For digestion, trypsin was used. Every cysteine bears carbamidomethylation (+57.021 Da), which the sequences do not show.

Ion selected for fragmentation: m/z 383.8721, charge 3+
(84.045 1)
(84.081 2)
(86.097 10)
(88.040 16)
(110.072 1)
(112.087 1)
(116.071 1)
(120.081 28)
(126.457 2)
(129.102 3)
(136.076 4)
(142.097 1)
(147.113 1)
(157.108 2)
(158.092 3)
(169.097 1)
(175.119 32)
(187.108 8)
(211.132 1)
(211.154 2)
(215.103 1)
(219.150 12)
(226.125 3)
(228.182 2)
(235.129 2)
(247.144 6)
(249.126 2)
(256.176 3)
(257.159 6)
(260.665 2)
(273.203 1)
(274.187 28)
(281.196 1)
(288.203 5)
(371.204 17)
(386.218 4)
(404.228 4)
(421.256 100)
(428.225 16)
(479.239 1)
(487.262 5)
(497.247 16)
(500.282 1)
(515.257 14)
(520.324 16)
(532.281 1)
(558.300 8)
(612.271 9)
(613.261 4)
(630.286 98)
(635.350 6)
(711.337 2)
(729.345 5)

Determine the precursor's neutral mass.
1148.594 Da = 3 × (m/z − 1.00728).

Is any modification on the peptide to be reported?
No modifications to list.

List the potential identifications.
RVDGSDVFVR (0.99)

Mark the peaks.
175.119 (y1) | 274.187 (y2) | 421.256 (y3) | 211.132 (y3(2+)) | 520.324 (y4) | 260.665 (y4(2+)) | 635.350 (y5) | 256.176 (b2) | 371.204 (b3) | 428.225 (b4) | 515.257 (b5) | 630.286 (b6) | 729.345 (b7) | 157.108 (y1-H2O) | 158.092 (y1-NH3) | 257.159 (y2-NH3) | 404.228 (y3-NH3) | 120.081 (b2-NH3(2+)) | 249.126 (b5-H2O(2+)) | 612.271 (b6-H2O) | 613.261 (b6-NH3) | 711.337 (b7-H2O) | 479.239 (b9-H2O(2+)) | 228.182 (a2) | 487.262 (a5) | 187.108 (int VD-CO) | 215.103 (int VD) | 219.150 (int VF-CO) | 247.144 (int VF) | 88.040 (Imm-D) | 112.087 (Imm-R-NH3)